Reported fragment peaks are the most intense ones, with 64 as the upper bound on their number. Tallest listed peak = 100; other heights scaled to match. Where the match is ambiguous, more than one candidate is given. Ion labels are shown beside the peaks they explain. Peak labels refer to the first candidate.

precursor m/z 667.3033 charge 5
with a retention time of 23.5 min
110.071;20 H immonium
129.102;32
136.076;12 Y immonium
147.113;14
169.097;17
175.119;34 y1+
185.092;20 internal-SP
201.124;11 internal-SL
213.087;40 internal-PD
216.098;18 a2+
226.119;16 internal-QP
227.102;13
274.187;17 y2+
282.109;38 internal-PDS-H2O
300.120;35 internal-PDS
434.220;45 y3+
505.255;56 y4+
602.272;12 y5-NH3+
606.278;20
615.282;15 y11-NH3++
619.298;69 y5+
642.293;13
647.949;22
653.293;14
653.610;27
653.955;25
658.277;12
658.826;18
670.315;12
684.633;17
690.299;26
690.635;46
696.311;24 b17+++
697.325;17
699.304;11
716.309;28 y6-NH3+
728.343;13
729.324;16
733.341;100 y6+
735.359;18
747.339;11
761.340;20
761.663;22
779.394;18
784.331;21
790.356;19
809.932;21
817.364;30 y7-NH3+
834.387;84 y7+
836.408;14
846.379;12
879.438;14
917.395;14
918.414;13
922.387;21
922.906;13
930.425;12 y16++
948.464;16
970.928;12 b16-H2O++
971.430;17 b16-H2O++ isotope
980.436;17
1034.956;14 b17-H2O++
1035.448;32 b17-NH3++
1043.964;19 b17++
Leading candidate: QDHNYC[Carbamidomethyl]SPTKKNPC[Carbamidomethyl]EVQPDSLTNNAC[Carbamidomethyl]VR (probable, 90%)
Mods: carbamidomethylation on C6, carbamidomethylation on C14 and carbamidomethylation on C26 | Calculated monoisotopic mass: 3331.4768 Da | Precursor error: +1.0 ppm | Explained intensity: 55% | Bonds covered: 9 of 27

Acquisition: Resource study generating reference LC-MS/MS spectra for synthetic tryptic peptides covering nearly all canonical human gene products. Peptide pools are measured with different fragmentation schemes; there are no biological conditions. The fragmentation method was HCD. Material: synthetic peptides.